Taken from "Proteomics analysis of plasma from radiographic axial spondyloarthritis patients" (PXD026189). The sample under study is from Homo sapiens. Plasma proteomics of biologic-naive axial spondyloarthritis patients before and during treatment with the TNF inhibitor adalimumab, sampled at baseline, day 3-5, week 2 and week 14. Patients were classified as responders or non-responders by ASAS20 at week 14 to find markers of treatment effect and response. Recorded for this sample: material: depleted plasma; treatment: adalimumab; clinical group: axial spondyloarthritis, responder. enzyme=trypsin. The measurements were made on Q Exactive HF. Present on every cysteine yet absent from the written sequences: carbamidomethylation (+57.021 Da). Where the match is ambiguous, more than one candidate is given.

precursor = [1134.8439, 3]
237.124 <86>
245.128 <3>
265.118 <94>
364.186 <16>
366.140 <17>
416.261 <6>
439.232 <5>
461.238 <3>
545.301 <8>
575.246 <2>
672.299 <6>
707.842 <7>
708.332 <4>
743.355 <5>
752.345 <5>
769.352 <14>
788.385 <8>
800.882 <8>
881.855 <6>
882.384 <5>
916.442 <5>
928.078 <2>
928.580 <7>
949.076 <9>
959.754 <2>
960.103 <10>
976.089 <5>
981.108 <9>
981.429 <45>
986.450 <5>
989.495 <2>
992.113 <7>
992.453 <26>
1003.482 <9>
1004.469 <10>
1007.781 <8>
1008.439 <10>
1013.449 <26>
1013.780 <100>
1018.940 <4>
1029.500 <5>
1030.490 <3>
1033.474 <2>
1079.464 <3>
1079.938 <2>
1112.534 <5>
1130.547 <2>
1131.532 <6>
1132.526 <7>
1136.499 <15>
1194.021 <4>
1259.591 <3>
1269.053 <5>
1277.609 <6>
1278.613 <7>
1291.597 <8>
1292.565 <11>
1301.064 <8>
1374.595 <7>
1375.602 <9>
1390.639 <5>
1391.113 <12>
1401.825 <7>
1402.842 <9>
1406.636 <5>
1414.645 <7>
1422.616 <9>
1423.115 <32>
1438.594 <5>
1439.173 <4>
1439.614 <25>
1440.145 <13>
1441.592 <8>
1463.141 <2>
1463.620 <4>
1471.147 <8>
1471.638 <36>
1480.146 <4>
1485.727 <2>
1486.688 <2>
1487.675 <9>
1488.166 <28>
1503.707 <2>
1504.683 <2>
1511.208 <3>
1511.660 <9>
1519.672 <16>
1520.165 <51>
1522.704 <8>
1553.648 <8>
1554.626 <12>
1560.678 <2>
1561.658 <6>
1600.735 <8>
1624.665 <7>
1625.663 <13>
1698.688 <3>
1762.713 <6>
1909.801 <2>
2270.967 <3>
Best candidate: TYVPPPFSQDLFTFHADM[Oxidation]CQ[Deamidated]SQNEELQR (more likely than not)
Precursor neutral mass: 3401.510 Da
Peaks accounted for:
a2	237.124
int. PF	245.128
b2	265.118
b3	364.186
y3	416.261
int. PPPF	439.232
b4	461.238
y4	545.301
int. PFSQD	575.246
int. PPFSQD	672.299
y6	788.385
y14^2+	881.855
y7	916.442
y8-NH3	986.450
y8	1003.482
y25^3+	1013.780
y17^2+	1079.464
b10	1132.526
y21-CH4SO^2+	1269.053
y10	1292.565
y21^2+	1301.064
y22^2+	1374.595
y23-CH4SO^2+	1391.113
y23^2+	1423.115
y11	1439.614
y24-NH3^2+	1463.141
y24^2+	1471.638
y25-CH4SO^2+	1488.166
y25-NH3^2+	1511.660
y25^2+	1520.165
y12	1554.626
y26-H2O^2+	1560.678
y13-CH4SO	1561.658
y13	1625.663
y14	1762.713
y15	1909.801
b19	2270.967